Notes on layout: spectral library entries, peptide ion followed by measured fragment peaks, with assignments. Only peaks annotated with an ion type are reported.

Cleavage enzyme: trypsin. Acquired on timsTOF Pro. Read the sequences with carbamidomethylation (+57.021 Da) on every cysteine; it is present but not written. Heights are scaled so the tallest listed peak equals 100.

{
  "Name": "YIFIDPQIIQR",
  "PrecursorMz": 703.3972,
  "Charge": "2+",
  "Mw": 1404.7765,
  "Mz": [249.157,277.152,376.186,377.730,416.258,424.222,435.244,454.227,509.311,529.344,537.310,565.323,657.399,737.430,754.455,851.464,852.452,869.482,982.564,1129.633],
  "RelativeIntensity": [7.2,9.9,6.4,2.4,3.8,15.9,1.7,1.6,2.0,3.9,2.3,1.8,6.8,2.7,100.0,2.8,1.9,48.1,24.3,38.2],
  "label": ["a2+","b2+","int FID","y6++","y3+","b3+","y7++","int IDPQ","a4+","y4+","b4+","y9++","y5+","y6-NH3+","y6+","y7-H2O+","y7-NH3+","y7+","y8+","y9+"]
}
Reliability: 99%

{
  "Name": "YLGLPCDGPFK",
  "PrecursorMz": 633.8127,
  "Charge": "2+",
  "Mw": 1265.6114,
  "Mz": [249.157,277.152,334.176,391.230,410.685,417.177,448.255,563.280,624.801,802.354,820.365,990.471,1266.620],
  "RelativeIntensity": [6.7,11.3,11.1,5.0,3.2,3.0,18.3,14.3,11.0,2.5,100.0,29.7,19.8],
  "label": ["a2+","b2+","b3+","y3+","y7++","int DGPF","y4+","y5+","p-H2O++","y7-H2O+","y7+","y9+","p+"]
}
Reliability: 99%

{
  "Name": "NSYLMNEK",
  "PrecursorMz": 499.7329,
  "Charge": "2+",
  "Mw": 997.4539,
  "Mz": [258.143,347.133,348.122,365.144,373.174,390.195,521.238,634.318,797.383,884.404],
  "RelativeIntensity": [12.6,10.8,23.4,7.5,9.6,29.8,64.5,100.0,37.2,14.6],
  "label": ["y2-H2O+","b3-H2O+","b3-NH3+","b3+","y3-NH3+","y3+","y4+","y5+","y6+","y7+"]
}
Reliability: 99%